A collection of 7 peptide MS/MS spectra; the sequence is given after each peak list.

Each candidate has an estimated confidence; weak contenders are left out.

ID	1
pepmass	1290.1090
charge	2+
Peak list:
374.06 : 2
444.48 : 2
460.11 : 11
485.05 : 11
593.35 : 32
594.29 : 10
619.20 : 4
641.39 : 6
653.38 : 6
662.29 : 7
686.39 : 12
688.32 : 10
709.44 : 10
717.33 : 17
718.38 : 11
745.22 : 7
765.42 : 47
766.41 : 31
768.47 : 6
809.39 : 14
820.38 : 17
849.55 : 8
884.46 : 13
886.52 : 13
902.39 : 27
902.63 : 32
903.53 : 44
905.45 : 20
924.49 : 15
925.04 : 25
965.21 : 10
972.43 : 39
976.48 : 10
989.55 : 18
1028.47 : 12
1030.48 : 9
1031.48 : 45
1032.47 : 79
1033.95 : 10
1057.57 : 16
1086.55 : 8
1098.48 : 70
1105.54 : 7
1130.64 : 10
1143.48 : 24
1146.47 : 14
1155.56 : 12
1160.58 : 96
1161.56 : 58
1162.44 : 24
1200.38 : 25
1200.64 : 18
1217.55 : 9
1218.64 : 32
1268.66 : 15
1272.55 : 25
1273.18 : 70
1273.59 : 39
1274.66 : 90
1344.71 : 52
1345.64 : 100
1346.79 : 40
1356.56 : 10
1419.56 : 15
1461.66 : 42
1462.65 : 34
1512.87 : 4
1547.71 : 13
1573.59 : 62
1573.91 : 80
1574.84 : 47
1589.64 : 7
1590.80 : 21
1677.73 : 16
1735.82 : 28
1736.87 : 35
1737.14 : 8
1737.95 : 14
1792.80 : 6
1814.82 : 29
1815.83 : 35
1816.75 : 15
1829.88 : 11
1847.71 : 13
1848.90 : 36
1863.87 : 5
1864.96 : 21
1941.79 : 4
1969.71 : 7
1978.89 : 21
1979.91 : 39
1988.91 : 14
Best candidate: GTILSEDQYLDALEEHGDEFVAK
Estimated probability: 99%
Theoretical neutral mass: 2578.2075 Da
Peak assignments:
444.48  a5
593.35  y5
594.29  y5 iso1
688.32  a7
765.42  y7
884.46  y8-H2O
902.63  y8
989.55  b9-H2O
1031.48  y9
1098.48  y19 2+
1143.48  y10-NH3
1160.58  y10
1161.56  y10 iso1
1217.55  b11-H2O or b22 2+
1273.59  y11
1344.71  y12
1677.73  b15
1735.82  y15
1736.87  y15 iso1
1814.82  b16
1815.83  b16 iso1
1863.87  y16
1978.89  y17

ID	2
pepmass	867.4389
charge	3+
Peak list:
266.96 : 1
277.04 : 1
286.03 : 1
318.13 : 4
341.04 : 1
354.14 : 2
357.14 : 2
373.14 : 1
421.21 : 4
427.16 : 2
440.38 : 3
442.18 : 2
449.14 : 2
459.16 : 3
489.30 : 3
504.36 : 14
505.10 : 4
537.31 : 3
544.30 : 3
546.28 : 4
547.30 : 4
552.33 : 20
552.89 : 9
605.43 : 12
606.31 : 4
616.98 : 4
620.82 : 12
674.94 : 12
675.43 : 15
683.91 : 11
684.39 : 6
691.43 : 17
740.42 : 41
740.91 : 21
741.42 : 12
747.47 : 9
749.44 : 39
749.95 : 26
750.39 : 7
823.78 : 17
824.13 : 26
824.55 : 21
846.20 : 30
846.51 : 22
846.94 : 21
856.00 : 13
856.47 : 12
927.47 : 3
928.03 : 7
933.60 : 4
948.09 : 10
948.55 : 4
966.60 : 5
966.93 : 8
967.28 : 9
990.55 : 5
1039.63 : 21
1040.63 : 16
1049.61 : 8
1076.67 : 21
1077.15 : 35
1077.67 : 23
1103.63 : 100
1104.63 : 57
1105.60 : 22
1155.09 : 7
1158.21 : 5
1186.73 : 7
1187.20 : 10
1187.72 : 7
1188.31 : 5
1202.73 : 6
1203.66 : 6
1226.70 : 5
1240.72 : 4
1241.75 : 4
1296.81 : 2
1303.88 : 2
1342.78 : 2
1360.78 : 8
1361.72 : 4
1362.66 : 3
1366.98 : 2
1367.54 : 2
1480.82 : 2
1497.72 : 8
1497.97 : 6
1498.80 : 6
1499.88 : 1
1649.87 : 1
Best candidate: MPGYGTVNLGLHGTVPMQGSVPM[+15.9949]LK
Estimated probability: 95%
Theoretical neutral mass: 2599.2961 Da
Peak assignments:
421.21  a4
449.14  b4
504.36  y4
552.33  y10 2+ or b11 2+
620.82  b12 2+
740.42  b15-H2O 2+ or y14-H2O 2+
747.47  y7
749.44  y14 2+ or b15 2+
824.13  y24 3+
927.47  b18 2+
933.60  b9
948.09  y18 2+
990.55  b10
1076.67  y21 2+
1103.63  y10 or b11
1158.21  y22 2+
1186.73  y23 2+
1202.73  y11
1240.72  b12
1241.75  b12 iso1
1342.78  y13-H2O
1360.78  y13
1361.72  y13 iso1
1497.72  y14 or b15

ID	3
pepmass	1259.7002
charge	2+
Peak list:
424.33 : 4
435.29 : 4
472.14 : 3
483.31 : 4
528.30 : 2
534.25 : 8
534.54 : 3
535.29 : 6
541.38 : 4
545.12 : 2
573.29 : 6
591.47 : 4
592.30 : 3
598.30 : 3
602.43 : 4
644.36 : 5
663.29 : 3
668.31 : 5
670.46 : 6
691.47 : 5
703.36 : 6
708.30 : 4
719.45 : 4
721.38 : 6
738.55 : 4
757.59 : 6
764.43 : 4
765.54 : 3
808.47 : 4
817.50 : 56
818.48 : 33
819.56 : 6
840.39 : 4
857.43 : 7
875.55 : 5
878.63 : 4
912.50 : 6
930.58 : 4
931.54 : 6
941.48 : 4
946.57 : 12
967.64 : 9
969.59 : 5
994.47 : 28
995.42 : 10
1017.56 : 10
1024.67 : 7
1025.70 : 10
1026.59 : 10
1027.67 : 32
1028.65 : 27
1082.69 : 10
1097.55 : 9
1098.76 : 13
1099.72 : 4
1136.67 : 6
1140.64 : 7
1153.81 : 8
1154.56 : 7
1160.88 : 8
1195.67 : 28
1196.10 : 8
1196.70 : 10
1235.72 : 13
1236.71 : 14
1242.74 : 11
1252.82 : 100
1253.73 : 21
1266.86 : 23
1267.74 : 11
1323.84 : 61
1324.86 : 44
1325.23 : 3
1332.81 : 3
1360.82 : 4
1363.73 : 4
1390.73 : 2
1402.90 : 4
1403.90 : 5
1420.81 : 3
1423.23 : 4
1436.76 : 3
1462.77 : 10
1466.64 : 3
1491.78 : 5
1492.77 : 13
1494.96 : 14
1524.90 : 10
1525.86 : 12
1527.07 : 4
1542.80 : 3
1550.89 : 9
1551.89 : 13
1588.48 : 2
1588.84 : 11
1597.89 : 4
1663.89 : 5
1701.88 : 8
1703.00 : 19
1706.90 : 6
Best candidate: GLELLEEAIGGLAPGAPIPGEVIFR
Estimated probability: 99%
Theoretical neutral mass: 2517.3843 Da
Peak assignments:
435.29  y3
534.54  y4
703.36  y6-NH3
817.50  y7
818.48  y7 iso1
930.58  y8
1025.70  b10
1027.67  y9
1028.65  y9 iso1
1082.69  b11
1098.76  y10
1099.72  y10 iso1
1195.67  b12
1235.72  y12-NH3
1252.82  y12
1253.73  y12 iso1
1266.86  b13
1267.74  b13 iso1
1323.84  y13
1324.86  y13 iso1
1363.73  b14
1402.90  b15-H2O
1420.81  b15
1491.78  b16
1550.89  y16
1588.84  b17
1701.88  b18

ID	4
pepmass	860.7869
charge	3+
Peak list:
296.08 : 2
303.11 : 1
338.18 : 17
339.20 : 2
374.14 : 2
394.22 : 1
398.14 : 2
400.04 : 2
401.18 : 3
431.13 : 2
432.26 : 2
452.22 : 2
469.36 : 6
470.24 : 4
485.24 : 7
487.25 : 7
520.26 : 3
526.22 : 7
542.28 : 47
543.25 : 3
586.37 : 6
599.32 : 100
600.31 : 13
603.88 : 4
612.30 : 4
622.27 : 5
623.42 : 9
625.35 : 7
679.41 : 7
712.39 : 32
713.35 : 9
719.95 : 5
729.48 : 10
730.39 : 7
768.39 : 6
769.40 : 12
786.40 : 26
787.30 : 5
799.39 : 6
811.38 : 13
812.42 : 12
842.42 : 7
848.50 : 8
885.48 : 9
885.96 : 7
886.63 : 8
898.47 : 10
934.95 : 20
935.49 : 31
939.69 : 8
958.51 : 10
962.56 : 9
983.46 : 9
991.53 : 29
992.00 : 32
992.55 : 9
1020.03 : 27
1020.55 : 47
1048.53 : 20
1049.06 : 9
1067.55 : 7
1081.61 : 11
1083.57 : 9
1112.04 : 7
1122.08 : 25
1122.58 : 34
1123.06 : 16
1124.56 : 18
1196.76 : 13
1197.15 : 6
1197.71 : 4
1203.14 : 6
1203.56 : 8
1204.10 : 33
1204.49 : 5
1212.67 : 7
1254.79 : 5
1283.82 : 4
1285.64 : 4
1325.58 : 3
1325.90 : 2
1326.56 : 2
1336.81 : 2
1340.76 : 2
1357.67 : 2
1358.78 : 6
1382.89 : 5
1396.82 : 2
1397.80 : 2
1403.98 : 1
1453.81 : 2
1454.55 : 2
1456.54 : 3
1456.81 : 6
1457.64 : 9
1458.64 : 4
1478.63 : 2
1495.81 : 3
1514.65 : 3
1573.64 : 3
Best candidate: TAENAVAEPVVYLVGQQVLGGFYR
Estimated probability: 99%
Theoretical neutral mass: 2579.3384 Da
Peak assignments:
338.18  y2
485.24  y3
487.25  b5
542.28  y4
543.25  y4 iso1
586.37  b6
599.32  y5
600.31  y5 iso1
612.30  y11 2+
679.41  b13 2+
712.39  y6
713.35  y6 iso1
719.95  b14-H2O 2+
768.39  b8-H2O
769.40  b8-NH3
786.40  b8
787.30  b8 iso1
811.38  y7
885.48  b17 2+
898.47  y16 2+
934.95  b18 2+
939.69  y8
962.56  y17 2+
992.00  b19 2+
1020.03  b20 2+
1048.53  b21 2+
1067.55  y9
1081.61  b11
1083.57  y20 2+
1122.58  b22 2+
1124.56  y10
1204.10  b23 2+
1336.81  y12
1357.67  b13
1456.81  b14
1495.81  b15-H2O

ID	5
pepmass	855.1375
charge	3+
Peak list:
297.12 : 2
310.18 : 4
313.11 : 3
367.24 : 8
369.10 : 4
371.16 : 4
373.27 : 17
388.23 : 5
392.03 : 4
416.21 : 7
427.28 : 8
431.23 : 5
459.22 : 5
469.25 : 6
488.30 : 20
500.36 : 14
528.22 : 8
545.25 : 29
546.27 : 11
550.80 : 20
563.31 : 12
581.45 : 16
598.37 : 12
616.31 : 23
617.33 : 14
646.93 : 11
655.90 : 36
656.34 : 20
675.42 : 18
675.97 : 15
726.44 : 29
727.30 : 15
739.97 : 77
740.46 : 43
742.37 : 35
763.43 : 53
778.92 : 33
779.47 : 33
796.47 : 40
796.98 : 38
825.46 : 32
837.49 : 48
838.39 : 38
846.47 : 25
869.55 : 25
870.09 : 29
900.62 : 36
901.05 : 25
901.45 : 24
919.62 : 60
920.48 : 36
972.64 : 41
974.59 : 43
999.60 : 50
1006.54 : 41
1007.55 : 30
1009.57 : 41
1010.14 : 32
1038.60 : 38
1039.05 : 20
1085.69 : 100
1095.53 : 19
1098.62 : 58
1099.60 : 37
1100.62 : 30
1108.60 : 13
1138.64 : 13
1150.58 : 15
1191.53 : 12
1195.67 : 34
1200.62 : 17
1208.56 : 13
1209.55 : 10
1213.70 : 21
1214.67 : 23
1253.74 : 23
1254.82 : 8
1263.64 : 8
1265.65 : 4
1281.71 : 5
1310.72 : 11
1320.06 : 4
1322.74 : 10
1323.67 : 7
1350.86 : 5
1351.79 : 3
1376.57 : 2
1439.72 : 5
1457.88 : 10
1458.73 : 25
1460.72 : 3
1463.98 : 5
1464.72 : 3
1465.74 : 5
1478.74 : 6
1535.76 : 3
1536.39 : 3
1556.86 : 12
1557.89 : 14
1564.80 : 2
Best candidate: EIEILQVFLPAPLTPEEIDGAIR
Estimated probability: 90%
Theoretical neutral mass: 2562.3945 Da
Peak assignments:
416.21  y4
500.36  y9 2+
550.80  y10 2+
598.37  b5
646.93  y12-H2O 2+
655.90  y12 2+
675.97  b12 2+
726.44  b6
727.30  b6 iso1
739.97  y14 2+
796.47  y15 2+
825.46  b7
870.09  y16 2+
919.62  y17 2+
972.64  b8
999.60  y9
1085.69  b9
1138.64  b21 2+
1213.70  y11
1253.74  b11
1254.82  b11 iso1
1310.72  y12
1350.86  b12
1351.79  b12 iso1
1463.98  b13
1478.74  y14
1564.80  b14

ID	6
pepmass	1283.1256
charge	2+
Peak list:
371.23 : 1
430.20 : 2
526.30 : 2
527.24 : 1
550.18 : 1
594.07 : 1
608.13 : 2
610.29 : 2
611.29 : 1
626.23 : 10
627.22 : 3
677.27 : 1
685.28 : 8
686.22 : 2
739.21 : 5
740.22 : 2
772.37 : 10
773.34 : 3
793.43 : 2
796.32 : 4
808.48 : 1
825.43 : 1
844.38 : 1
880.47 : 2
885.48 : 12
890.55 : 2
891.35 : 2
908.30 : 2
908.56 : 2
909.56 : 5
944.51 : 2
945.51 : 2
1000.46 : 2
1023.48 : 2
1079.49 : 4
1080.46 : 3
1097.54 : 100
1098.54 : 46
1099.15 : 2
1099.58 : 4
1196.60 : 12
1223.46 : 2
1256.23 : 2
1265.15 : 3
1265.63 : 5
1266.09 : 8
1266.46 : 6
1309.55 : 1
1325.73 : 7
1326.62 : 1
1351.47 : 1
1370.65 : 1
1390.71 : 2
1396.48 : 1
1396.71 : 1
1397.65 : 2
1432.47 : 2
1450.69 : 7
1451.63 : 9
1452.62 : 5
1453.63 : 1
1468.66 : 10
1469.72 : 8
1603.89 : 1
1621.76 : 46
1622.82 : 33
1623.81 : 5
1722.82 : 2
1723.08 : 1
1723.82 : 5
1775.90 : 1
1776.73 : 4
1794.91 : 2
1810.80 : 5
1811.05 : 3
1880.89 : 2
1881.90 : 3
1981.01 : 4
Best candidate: QAEEQGLSTPQAEVPDLSPLQDGR
Estimated probability: 90%
Theoretical neutral mass: 2564.2354 Da
Peak assignments:
626.23  b6-NH3
627.22  b6-NH3 iso1
685.28  y6
686.22  y6 iso1
739.21  b7-NH3
740.22  b7-NH3 iso1
772.37  y7
773.34  y7 iso1
885.48  y8
1000.46  y9
1079.49  y10-H2O
1097.54  y10
1098.54  y10 iso1
1196.60  y11
1325.73  y12
1326.62  y12 iso1
1450.69  b14-H2O
1451.63  b14-NH3
1452.62  b14-NH3 iso1
1468.66  b14
1469.72  b14 iso1
1621.76  y15
1622.82  y15 iso1
1776.73  b17-NH3
1880.89  b18

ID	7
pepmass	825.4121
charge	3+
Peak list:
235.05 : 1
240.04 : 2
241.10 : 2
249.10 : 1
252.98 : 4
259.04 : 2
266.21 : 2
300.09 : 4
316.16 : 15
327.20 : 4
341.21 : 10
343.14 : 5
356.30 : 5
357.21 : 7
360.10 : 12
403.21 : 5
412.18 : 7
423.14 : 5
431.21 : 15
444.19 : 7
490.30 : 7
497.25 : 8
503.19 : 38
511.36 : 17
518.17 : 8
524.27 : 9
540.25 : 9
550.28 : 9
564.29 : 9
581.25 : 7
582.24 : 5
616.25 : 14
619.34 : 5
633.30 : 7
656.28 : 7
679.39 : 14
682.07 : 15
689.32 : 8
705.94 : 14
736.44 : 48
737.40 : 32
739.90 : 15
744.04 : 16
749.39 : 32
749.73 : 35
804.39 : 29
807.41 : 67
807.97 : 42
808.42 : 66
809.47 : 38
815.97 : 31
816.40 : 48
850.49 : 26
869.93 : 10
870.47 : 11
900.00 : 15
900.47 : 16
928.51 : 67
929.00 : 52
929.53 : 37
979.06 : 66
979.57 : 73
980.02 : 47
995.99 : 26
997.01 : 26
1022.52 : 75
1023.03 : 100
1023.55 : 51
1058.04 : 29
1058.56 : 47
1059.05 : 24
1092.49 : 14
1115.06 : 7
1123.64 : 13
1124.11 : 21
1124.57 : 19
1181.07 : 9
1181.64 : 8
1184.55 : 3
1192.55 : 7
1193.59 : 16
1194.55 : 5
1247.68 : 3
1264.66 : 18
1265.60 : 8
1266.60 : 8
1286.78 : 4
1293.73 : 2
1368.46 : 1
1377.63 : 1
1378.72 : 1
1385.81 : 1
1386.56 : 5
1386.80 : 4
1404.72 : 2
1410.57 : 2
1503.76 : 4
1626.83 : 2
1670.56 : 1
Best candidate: LDMASTGNAGGAHNLTLNPGQGHLK
Estimated probability: 99%
Theoretical neutral mass: 2473.2132 Da
Peak assignments:
360.10  b3
403.21  a4
431.21  b4
490.30  a5
518.17  b5
564.29  y5-H2O
619.34  b6
682.07  y21 3+
736.44  y7
749.73  y23 3+
804.39  b17-NH3 2+ or b17-H2O 2+
807.41  y16 2+
850.49  y8
869.93  b18 2+
900.00  y18 2+
928.51  y19 2+
979.06  y20 2+
1022.52  y21 2+
1058.04  y22 2+
1123.64  y23 2+
1181.07  y24 2+
1410.57  b15

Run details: Acetone-precipitated cell pellets dissolved in urea/thiourea, reduced (DTT), alkylated (iodoacetamide), digested with Lys-C then trypsin, STAGE tips; nanoACQUITY UPLC HSS T3 column, 180 min gradient, LTQ Orbitrap Elite positive mode, CID ion trap MS/MS. Conditions of this sample: organism: Sulfobacillus thermosulfidooxidans; strain: DSM 9293; genome: GCF_900176145.1; material: planktonic cells. Proteins were digested with trypsin. The instrument in this experiment was LTQ Orbitrap Elite. Fragment tolerance: 0.5 m/z.